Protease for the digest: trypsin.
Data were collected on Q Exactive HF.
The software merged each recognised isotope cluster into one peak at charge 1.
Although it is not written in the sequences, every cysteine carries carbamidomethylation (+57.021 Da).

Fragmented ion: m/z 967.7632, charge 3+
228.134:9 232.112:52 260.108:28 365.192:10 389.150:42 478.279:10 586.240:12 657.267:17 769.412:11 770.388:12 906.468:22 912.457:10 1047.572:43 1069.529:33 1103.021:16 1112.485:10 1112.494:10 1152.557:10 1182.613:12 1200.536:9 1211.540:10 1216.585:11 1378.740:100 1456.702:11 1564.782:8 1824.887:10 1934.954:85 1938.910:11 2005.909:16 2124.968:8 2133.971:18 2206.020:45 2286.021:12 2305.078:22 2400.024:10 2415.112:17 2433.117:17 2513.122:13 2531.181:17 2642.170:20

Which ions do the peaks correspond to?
{"a2": 232.112, "b2": 260.108, "b3": 389.150, "y7": 769.412, "y8": 906.468, "y17^2": 912.457, "y9": 1069.529, "y10": 1182.613, "y21^2": 1200.536, "y12": 1378.740, "y14": 1564.782, "y18": 1938.910, "y19": 2124.968, "y21": 2400.024, "y22": 2513.122, "y23": 2642.170}

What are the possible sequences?
CVELDCWDGSDGEPVIYHGYTLTSK
Match confidence: confident
Could also be: none in contention

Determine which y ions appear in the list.
y7, y8, y9, y10, y12, y14, y17, y18, y19, y21, y22 and y23.